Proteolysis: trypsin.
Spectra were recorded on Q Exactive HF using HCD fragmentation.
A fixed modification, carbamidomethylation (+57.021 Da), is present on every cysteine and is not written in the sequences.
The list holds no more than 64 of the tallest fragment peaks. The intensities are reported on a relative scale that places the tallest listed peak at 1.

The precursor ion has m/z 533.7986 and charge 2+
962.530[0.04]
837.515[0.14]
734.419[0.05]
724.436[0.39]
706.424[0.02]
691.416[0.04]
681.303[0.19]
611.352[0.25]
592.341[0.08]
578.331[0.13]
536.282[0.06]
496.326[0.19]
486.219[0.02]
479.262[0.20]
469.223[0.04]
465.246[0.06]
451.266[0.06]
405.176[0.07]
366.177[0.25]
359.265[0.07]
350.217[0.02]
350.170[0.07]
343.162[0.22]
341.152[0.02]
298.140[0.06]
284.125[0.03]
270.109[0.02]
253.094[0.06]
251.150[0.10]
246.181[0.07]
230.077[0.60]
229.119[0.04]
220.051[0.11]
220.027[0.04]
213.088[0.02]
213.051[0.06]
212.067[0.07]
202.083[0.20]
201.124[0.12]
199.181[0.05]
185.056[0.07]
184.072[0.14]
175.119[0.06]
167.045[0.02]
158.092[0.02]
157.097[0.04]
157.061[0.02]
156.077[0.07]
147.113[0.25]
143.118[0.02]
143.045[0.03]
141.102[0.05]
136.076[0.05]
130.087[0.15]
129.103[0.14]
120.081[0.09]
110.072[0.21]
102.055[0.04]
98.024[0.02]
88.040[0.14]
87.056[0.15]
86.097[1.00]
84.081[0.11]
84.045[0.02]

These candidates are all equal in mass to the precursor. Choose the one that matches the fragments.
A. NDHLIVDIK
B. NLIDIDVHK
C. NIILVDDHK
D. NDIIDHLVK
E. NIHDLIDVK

D - NDIIDHLVK. b and y ions that find a matching peak: 3 for A, 2 for B, 1 for C, 9 for D and 2 for E.

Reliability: 0.99
Ion assignments:
| m/z | ion |
|---|---|
| 86.097 | immonium L/I |
| 230.077 | b2 |
| 724.436 | y6 |
| 147.113 | y1 |
| 611.352 | y5 |
| 366.177 | int IDH |
| 343.162 | b3 |
| 110.072 | immonium H |
| 202.083 | a2 |
| 479.262 | int IIDH |
| 496.326 | y4 |
| 130.087 | y1-NH3 |
| 87.056 | a1 |
| 837.515 | y7 |
| 129.103 | y1-H2O |
| 88.040 | immonium D |
| 201.124 | int DI-CO |
| 84.081 | immonium K-NH3 |
| 251.150 | int HL |
| 246.181 | y2 |
| 212.067 | b2-H2O |
| 359.265 | y3 |
| 253.094 | int DH |
| 465.246 | int DHLV |
| 213.051 | b2-NH3 |
| 229.119 | int DI |
| 350.217 | int HLV |
| 706.424 | y6-H2O |